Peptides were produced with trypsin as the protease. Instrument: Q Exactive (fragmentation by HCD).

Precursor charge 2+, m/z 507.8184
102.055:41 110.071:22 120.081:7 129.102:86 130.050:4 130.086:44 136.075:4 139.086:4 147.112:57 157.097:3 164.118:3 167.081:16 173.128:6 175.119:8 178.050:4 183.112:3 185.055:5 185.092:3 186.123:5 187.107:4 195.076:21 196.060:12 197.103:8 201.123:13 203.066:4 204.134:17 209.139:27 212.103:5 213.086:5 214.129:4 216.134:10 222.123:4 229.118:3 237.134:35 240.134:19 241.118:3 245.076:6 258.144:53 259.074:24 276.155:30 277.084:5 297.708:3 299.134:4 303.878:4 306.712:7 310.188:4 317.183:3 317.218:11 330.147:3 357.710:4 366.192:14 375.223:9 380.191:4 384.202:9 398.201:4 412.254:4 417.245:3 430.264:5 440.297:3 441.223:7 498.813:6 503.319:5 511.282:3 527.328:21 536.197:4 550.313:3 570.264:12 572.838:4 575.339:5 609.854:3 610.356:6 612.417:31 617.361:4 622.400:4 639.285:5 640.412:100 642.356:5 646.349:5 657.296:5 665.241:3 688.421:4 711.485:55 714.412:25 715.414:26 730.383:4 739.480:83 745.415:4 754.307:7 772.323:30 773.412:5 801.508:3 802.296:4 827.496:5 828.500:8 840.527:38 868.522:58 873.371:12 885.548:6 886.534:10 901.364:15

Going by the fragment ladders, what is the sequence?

The precursor is at m/z 507.8184, its charge is 2+, and its neutral mass is 1013.622 Da.

y fragments, read from the C-terminus, starting with one water and one proton (19.018):
y1 147.112: +128.094 = K
y2 276.155: +129.043 = E
y3 375.223: +99.068 = V
y5 575.339: +200.116 = a mass that would fit L/I + S, or T + V
y6 688.421: +113.082 = L/I
y7 801.508: +113.087 = L/I
From the final y ion to the whole peptide (MH+): 213.12 = a mass that would fit G + R, or N + V

b series read N-terminus first; origin at a proton (1.007):
b2 214.129: +213.122 = a mass that would fit G + R, or N + V
b4 440.297: +226.168 = a mass that would fit L/I + L/I
b5 527.328: +87.031 = S
b6 640.412: +113.084 = L/I
b7 739.480: +99.068 = V
b8 868.522: +129.042 = E
Last b ion to whole peptide (MH+, less water): 128.10 = K

Together the steps give (213.122 Da)LLSLVEK, with each open stretch written as its mass. Read L as L or I.

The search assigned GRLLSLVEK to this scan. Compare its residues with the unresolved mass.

GR weighs 213.123, for the gap of 213.122.
Peptide mass: 1013.623 Da (calculated).

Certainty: confident
Matched peaks:
E immonium	102.055
y1-H2O	129.102
y1-NH3	130.086
y1	147.112
b2-NH3	197.103
b2	214.129
y2-H2O	258.144
y2	276.155
b3-NH3	310.188
y3	375.223
b4	440.297
precursor-H2O^2	498.813
b5	527.328
y5	575.339
a6	612.417
b6-H2O	622.400
b6	640.412
y6	688.421
a7	711.485
b7	739.480
y7	801.508
a8	840.527
b8	868.522
Probable co-eluting peptide: EM[Oxidation]VTSKLPNSVLGK, 3+, precursor 506.94. Ions: y2 204.134, b2 277.084, y3 317.218, y5 503.319, y6 617.361, y7 714.412, y8 827.496